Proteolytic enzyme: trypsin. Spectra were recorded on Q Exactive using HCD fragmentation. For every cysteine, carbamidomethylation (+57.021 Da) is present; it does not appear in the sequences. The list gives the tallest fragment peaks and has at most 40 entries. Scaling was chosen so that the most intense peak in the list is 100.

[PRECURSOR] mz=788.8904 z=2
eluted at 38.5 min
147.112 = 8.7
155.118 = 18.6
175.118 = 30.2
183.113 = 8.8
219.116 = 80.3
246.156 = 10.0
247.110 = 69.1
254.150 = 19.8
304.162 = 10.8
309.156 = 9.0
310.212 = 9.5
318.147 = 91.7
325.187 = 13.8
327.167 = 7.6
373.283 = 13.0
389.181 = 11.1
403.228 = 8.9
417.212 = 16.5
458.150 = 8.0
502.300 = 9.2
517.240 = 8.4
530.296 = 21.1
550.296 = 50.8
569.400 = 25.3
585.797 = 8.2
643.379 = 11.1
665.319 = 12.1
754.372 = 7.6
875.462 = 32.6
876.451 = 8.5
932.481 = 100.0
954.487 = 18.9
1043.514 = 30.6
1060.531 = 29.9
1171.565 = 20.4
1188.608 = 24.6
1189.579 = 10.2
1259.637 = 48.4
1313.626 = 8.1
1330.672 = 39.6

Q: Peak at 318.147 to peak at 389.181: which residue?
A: The interval measures 71.034 and matches alanine (A), residue mass 71.037.

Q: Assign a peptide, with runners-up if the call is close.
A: M(ox)VAAQQGPIDFVER
Reliability: confident, 99%
Alternatives: n/a

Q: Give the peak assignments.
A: 932.481: y8, 318.147: b3, 219.116: a2, 247.110: b2, 550.296: y4, 1259.637: y11, 1330.672: y12, 875.462: y7, 1043.514: y9-17, 175.118: y1, 1060.531: y9, 1188.608: y10, 1171.565: y10-17, 254.150: b3-64, 325.187: b4-64, 665.319: y5, 389.181: b4, 304.162: y2, 403.228: y3, 183.113: b2-64, 517.240: b5, 585.797: y10-18(2+), 1313.626: y12-17